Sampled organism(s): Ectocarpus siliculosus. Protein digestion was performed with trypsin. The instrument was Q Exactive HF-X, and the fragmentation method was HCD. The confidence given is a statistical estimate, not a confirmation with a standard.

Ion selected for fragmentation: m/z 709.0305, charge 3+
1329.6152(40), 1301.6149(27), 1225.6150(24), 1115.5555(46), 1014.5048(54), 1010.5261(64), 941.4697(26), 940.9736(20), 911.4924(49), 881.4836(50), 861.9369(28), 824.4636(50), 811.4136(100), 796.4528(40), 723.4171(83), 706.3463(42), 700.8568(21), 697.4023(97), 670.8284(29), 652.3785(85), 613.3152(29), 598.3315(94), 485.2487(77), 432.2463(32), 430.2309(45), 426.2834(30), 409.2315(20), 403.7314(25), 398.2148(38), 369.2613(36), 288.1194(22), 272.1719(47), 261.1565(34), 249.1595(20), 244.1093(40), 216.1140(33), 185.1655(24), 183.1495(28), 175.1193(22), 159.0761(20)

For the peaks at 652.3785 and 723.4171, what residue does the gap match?
gap=71.0386; residue=alanine (A); residue mass=71.0371

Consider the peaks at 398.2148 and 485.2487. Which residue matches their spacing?
Here the gap is 87.0339, a match for serine (S) with its residue mass of 87.0320.

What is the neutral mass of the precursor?
The expression (m/z − 1.00728) × 3 evaluates to 2124.070 Da.

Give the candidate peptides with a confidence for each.
1. RIVGPEATGETCDVVISHGGK: confident, 99%

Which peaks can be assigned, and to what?
159.08 int TG, 261.16 y_3, 288.12 int TGE, 369.26 b_3, 398.21 y_4, 403.73 b_8-H2O 2+, 426.28 b_4, 432.25 b_9-H2O 2+, 485.25 y_5, 598.33 y_6, 652.38 b_6, 697.40 y_7, 723.42 b_7, 824.46 b_8, 881.48 b_9, 911.49 y_9, 1010.53 b_10, 1014.50 y_10, 1115.56 y_11, 1301.61 y_13, 1329.62 b_13

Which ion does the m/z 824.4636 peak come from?
Peak at m/z 824.4636, assigned b_8: the first 8 residues (RIVGPEAT), charge 1+.

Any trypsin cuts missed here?
1 missed: after R1.

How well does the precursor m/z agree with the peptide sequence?
Since the calculated m/z is 709.0284, the error works out to +3.0 ppm.

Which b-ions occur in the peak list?
b3, b4, b6, b7, b8, b9, b10 and b13.